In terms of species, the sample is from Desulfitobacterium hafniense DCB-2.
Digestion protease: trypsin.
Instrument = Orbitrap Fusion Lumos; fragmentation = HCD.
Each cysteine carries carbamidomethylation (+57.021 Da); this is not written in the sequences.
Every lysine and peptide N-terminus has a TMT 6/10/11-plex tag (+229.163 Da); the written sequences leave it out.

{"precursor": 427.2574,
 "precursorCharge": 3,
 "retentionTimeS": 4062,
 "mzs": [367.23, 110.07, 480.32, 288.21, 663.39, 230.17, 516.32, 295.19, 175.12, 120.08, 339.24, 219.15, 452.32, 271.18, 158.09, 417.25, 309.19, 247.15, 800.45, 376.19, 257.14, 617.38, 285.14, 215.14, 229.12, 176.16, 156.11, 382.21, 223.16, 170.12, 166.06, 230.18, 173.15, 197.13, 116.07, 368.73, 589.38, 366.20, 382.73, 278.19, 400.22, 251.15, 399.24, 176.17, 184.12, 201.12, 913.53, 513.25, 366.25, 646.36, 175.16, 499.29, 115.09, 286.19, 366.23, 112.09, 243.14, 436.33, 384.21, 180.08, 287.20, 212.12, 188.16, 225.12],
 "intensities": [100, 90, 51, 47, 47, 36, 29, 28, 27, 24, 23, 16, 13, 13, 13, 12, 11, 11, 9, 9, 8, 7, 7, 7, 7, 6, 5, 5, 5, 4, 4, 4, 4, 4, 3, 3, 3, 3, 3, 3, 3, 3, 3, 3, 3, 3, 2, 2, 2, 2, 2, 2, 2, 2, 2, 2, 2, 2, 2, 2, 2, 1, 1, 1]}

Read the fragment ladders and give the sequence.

From precursor m/z 427.2574 and charge 3+, the neutral mass comes to 1278.750 Da.

The y-ion series, read from the C-terminus, with a start of 19.018 (water plus a proton):
y1 175.12: +156.10 = R
y2 288.21: +113.09 = L/I
y3 417.25: +129.04 = E
y4 516.32: +99.07 = V
y5 663.39: +147.07 = F
y6 800.45: +137.06 = H
y7 913.53: +113.08 = L/I
From the last y ion to the intact peptide (MH+): 366.23 = H with the terminal +229.16

b-ion series, N-terminus onward, starting at 1.007 (a proton):
b1 367.23: +366.22 = H with the terminal +229.16
b2 480.32: +113.09 = L/I
b3 617.38: +137.06 = H

matched_peptide = HIHFVEIR; calculated_mass = 1278.740 Da. The ladders do not distinguish L from I.

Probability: 99%
Annotated peaks:
110.07  immonium H
112.09  immonium R-NH3
120.08  immonium F
158.09  y1-NH3
175.12  y1
184.12  b1++
201.12  internal-VE-CO
215.14  internal-EI-CO
219.15  internal-FV-CO
223.16  internal-IH-CO
225.12  internal-EI-H2O
229.12  internal-VE
230.17  whole tag
243.14  internal-EI
247.15  internal-FV
251.15  internal-IH
257.14  internal-HF-CO
271.18  y2-NH3
285.14  internal-HF
288.21  y2
309.19  b3++
339.24  a1
367.23  b1
376.19  internal-FVE
382.73  b4++
384.21  internal-HFV
399.24  y3-H2O
400.22  y3-NH3
417.25  y3
452.32  a2
480.32  b2
499.29  y4-NH3
513.25  internal-HFVE
516.32  y4
589.38  a3
617.38  b3
646.36  y5-NH3
663.39  y5
800.45  y6
913.53  y7